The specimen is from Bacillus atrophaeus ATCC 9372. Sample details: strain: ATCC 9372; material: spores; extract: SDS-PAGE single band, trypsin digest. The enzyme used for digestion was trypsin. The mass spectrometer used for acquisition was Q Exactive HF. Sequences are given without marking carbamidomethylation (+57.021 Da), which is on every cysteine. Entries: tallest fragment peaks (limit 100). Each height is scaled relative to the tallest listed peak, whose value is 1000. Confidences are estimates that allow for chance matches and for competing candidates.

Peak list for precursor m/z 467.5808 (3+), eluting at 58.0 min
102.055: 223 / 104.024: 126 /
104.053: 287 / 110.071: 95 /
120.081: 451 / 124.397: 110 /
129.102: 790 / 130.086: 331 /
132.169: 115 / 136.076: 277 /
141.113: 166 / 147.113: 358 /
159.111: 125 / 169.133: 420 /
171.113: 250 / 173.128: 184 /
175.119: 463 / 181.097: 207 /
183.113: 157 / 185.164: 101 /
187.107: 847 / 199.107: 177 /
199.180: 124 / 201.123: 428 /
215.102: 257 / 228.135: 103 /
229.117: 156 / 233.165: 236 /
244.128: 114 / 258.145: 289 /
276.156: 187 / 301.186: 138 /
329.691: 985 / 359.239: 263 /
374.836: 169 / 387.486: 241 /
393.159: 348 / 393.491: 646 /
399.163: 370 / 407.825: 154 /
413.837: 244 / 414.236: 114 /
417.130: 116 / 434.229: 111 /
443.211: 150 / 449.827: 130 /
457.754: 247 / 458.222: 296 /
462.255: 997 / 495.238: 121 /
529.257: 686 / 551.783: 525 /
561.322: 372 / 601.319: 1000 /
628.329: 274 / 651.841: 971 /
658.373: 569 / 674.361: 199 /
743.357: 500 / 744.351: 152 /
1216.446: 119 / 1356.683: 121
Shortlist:
  DVKDIGDPVSVEK	99%
Mods: none
Formula: C60H101N15O23
Monoisotopic mass: 1399.7195 Da
Precursor error: +0.8 ppm
Cleavages seen: 8 of 12
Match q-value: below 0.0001
Protein: ABC transporter ferrioxamine binding lipoprotein (BATR1942_17840, A0ABM5M2Q3)
Residues: 96-108
Organism: Bacillus atrophaeus
Neutral mass: 1399.721 Da
Assignments:
147.113,y1+
276.156,y2+
462.255,y4+
561.322,y5+
658.373,y6+
329.691,y6++
215.102,b2+
458.222,b4+
628.329,b6+
743.357,b7+
129.102,y1-H2O+
130.086,y1-NH3+
258.145,y2-H2O+
187.107,a2+
414.236,int. KDIG
102.055,E immonium